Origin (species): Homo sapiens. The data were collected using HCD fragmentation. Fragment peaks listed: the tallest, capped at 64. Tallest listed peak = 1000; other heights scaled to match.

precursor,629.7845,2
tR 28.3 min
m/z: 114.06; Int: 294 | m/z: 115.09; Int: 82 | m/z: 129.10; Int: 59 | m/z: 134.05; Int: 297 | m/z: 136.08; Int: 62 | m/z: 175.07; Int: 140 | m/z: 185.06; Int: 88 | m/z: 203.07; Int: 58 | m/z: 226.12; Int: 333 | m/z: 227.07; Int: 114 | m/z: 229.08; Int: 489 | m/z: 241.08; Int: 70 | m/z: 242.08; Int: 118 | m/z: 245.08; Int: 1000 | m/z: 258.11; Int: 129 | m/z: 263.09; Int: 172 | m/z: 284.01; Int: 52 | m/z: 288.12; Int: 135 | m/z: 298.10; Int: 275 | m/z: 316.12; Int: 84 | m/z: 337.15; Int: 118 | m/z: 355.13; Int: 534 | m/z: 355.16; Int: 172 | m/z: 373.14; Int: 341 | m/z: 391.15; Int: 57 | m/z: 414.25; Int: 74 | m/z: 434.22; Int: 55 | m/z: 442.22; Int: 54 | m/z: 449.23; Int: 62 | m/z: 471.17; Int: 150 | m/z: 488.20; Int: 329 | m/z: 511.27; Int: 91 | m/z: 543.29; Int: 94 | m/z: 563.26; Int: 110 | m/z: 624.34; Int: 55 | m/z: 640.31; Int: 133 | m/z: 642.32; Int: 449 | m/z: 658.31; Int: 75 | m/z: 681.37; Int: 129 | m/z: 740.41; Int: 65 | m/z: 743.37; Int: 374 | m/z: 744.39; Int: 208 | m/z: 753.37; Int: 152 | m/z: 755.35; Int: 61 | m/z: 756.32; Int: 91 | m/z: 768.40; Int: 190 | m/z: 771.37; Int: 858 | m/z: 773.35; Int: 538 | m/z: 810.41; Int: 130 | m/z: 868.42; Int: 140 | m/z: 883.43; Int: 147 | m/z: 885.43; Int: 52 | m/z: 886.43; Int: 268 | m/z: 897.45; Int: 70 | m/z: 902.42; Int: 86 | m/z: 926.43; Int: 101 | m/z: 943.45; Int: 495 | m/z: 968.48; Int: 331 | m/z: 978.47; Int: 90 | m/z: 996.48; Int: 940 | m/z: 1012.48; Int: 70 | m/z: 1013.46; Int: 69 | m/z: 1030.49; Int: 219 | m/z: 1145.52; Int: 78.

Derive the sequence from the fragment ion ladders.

Neutral mass 1257.554 Da (precursor m/z 629.7845, 2+).

y series, C-terminal residue first, counted from water plus a proton (19.018):
y1 134.05: +115.03 = D
y2 263.09: +129.04 = E
y3 391.15: +128.06 = Q
y4 488.20: +97.05 = P
y6 773.35: +285.15 = a gap that fits E + R, or V + W (order open)
y7 886.43: +113.08 = L/I
y8 943.45: +57.02 = G
y9 1030.49: +87.04 = S
y10 1145.52: +115.03 = D
Remainder from the last y ion to MH+: 113.04 = A with the terminal +42.01

b ladder from the N-terminus, baseline proton = 1.007:
b1 114.06: +113.05 = A with the terminal +42.01
b2 229.08: +115.02 = D
b3 316.12: +87.04 = S
b4 373.14: +57.02 = G
b6 642.32: +269.18 = a gap that fits L/I + R (order open)
b7 771.37: +129.05 = E
b8 868.42: +97.05 = P
b9 996.48: +128.06 = Q
Last b -> MH+ - H2O (whole peptide): 244.07 = a gap that fits D + E, or M(+15.99) + P (order open)

Given the precursor mass, the b ion at 642.32 and the y ion at 773.35 break bonds that are 156.10 apart: R

The match is the peptide (ac)-ADSGLREPQED. Its calculated mass is 1257.547 Da. Caveat: nothing in these steps tells L from I.

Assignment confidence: 99%
Ions assigned: y1+ at 134.05; y2+ at 263.09; y3+ at 391.15; y4+ at 488.20; y6+ at 773.35; y7+ at 886.43; y8+ at 943.45; y9+ at 1030.49; y10+ at 1145.52; b1+ at 114.06; b2+ at 229.08; b3+ at 316.12; b4+ at 373.14; b6+ at 642.32; b7+ at 771.37; b8+ at 868.42; b9+ at 996.48; y2-H2O+ at 245.08; y4-NH3+ at 471.17; y6-NH3+ at 756.32; y8-NH3+ at 926.43; y9-H2O+ at 1012.48; y9-NH3+ at 1013.46; b3-H2O+ at 298.10; b4-H2O+ at 355.13; b9-H2O+ at 978.47; a3+ at 288.12; a7+ at 743.37; a9+ at 968.48; DS-CO internal at 175.07; DS-H2O internal at 185.06; DS internal at 203.07; PQ internal at 226.12; QE internal at 258.11; EPQ-H2O internal at 337.15; EPQ internal at 355.16; SGLR internal at 414.25; REPQ internal at 511.27